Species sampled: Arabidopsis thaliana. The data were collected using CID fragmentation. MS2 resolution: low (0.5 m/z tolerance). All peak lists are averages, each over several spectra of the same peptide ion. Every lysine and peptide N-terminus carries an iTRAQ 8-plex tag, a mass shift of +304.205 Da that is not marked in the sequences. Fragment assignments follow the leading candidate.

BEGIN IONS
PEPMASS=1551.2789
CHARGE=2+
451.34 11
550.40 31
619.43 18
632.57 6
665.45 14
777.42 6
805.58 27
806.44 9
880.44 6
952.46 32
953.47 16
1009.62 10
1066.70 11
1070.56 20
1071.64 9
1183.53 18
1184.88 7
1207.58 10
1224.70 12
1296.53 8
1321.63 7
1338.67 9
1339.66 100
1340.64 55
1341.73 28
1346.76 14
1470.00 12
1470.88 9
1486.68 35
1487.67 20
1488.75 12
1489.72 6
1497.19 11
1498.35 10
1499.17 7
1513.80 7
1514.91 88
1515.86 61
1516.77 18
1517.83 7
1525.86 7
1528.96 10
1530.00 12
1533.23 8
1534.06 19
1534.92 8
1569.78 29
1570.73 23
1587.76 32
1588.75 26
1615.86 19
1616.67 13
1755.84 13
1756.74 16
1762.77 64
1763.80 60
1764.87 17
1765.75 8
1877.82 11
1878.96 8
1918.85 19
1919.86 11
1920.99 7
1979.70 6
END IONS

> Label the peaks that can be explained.
451.34: y1 +K
550.40: y2 +V
665.45: y3 +D
1070.56: y6 +FEE
1183.53: y7 +I
1346.76: y8 +Y
1514.91: y10 +PA
1615.86: y11 +T
1762.77: y12 +F
1877.82: y13 +D
619.43: b2 +QW
805.58: b3 +W
952.46: b4 +F
1224.70: b8
1339.66: b9 +D
1486.68: b10 +F
1587.76: b11 +T
1755.84: b13 +PA
1918.85: b14 +Y
1207.58: b8-NH3
1321.63: b9-H2O
1569.78: b11-H2O
1009.62: b5 or y15-H2O++
1066.70: y17-H2O++ or b6
806.44: b3 M+1
953.47: b4 M+1
1071.64: y6 M+1
1340.64: b9 M+1
1487.67: b10 M+1
1515.86: y10 M+1
1588.75: b11 M+1
1616.67: y11 M+1
1756.74: b13 M+1
1763.80: y12 M+1
1878.96: y13 M+1
1919.86: b14 M+1

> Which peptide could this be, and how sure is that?
#1 QWWFGGGTDFTPAYIFEEDVK, 99%

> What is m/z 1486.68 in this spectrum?
m/z 1486.68, ion b10, the first 10 residues (QWWFGGGTDF), charge 1+.

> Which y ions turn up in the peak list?
y1, y2, y3, y6, y7, y8, y10, y11, y12 and y13.